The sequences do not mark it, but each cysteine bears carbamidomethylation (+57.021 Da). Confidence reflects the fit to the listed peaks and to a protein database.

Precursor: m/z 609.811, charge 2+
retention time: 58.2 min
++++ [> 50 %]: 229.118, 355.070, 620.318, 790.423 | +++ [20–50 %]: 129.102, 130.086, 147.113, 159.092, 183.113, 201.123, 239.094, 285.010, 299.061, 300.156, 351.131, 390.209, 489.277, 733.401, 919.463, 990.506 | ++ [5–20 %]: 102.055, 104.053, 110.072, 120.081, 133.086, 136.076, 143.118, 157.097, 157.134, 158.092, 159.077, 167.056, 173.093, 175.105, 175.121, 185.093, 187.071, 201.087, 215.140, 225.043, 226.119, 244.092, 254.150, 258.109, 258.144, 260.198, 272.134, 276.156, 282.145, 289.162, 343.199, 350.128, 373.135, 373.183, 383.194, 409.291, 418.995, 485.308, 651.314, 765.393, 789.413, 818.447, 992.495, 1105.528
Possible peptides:
- LDAEGLMVTGGR, very strong
PTMs: none
Formula: C50H87N15O18S
Monoisotopic mass: 1217.6074 Da
Share of listed intensity explained: 57%
Bonds covered: 10 of 11
From protein: Apolipoprotein B receptor (APOBR, Q0VD83)
Species: Homo sapiens
Precursor neutral mass: 1217.607 Da
Labelled peaks:
ion	m/z
imm E	102.06
imm M	104.05
y1-NH3	158.09
internal TG	159.08
internal AE-CO	173.09
y1	175.12
internal DA	187.07
internal AE	201.09
a2	201.12
b2	229.12
internal AEG	258.11
internal VTG	258.14
y3-NH3	272.13
b3-H2O	282.15
y3	289.16
b3	300.16
internal DAEG	373.14
y4-NH3	373.18
y4	390.21
y5	489.28
y6	620.32
y7	733.40
y8	790.42
y9	919.46
y10	990.51
y11	1105.53

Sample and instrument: Material from Homo sapiens was analysed. Sample conditions: material: primary macrophages; treatment: uninfected; time: 6 h; extract: phosphopeptide enrichment (iron affinity); method: Q Exactive positive DDA top10 HCD, 110 min gradient. The fragments were produced by HCD.